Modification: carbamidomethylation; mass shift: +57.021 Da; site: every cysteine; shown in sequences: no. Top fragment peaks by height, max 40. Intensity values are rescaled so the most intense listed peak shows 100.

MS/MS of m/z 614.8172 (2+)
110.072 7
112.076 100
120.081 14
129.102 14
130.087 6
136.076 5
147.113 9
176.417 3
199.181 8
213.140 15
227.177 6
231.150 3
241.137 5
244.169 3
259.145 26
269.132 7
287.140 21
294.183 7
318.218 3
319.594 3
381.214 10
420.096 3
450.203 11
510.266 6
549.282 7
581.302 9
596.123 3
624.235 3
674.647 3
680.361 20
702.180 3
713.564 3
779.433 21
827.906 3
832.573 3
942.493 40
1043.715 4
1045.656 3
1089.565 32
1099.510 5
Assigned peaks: y1 +K (147.11), y2 +F (294.18), y3 +S (381.21), y5 +AE (581.30), y6 +V (680.36), y7 +V (779.43), y8 +Y (942.49), y9 +F (1089.57), b2 +[Acetyl]-PF (287.14), b3 +Y (450.20), y1-H2O (129.10), y1-NH3 (130.09), b2-H2O (269.13), a1 (112.08), a2 (259.15), imm. F (120.08), imm. Y (136.08)
Leading candidate: [Acetyl]-PFYVVAESFK
Probability: 99%
Mods: acetylation on the N-terminus
Chemical formula: C61H85N11O16
Theoretical neutral mass: 1227.6176 Da
Error: +1.8 ppm
Explained intensity: 77%
Bonds covered: 8 of 9
Protein: Translation initiation factor eIF2B subunit alpha (EIF2B1, Q14232)
Position in protein: 225-234
Residues whose order the peaks leave open: A6-E7

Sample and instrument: Material from Homo sapiens was analysed. Digestion protease: trypsin. The spectra were recorded with HCD fragmentation.